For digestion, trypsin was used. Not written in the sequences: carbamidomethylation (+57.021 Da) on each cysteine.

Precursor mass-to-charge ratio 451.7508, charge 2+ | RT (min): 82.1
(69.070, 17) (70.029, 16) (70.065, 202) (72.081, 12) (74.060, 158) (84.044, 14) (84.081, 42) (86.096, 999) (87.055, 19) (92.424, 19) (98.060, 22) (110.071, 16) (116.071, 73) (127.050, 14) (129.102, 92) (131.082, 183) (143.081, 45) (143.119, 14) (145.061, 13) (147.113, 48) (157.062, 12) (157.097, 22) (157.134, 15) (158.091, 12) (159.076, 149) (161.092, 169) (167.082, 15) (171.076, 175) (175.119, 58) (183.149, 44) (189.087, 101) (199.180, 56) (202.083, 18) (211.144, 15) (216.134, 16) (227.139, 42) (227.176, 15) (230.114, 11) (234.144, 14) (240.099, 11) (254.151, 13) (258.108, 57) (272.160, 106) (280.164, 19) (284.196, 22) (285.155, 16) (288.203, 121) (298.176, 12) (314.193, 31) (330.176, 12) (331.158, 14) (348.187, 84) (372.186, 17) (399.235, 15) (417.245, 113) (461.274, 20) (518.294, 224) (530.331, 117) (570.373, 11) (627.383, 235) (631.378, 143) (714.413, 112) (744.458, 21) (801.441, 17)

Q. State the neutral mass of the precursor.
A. 901.487 Da, which is the difference m/z − 1.00728 multiplied by 2.

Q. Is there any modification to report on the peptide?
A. No, there is none to report.

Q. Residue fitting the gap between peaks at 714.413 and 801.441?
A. Difference 87.028, in line with serine (S) (residue mass 87.032).

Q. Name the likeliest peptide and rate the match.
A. {"TSSPLELR": "confident, 99%"}

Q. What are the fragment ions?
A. 175.119 = y1, 288.203 = y2, 417.245 = y3, 530.331 = y4, 627.383 = y5, 314.193 = y5^2, 714.413 = y6, 801.441 = y7, 189.087 = b2, 158.091 = y1-NH3, 399.235 = y3-H2O, 171.076 = b2-H2O, 258.108 = b3-H2O, 74.060 = a1, 161.092 = a2, 183.149 = internal PL-CO, 211.144 = internal PL, 280.164 = internal SPL-H2O, 298.176 = internal SPL, 70.065 = imm. P, 84.044 = imm. E-H2O, 86.096 = imm. L/I

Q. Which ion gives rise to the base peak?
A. m/z 86.096 corresponds to imm. L/I, i.e. the immonium ion of leucine or isoleucine.

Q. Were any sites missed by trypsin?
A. There are none.

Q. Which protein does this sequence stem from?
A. Chemotaxis regulatory protein ChePep (chePep, O25089, Helicobacter pylori), residues 461 to 468.

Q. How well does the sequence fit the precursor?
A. The error is +0.2 ppm, given a calculated m/z of 451.7507.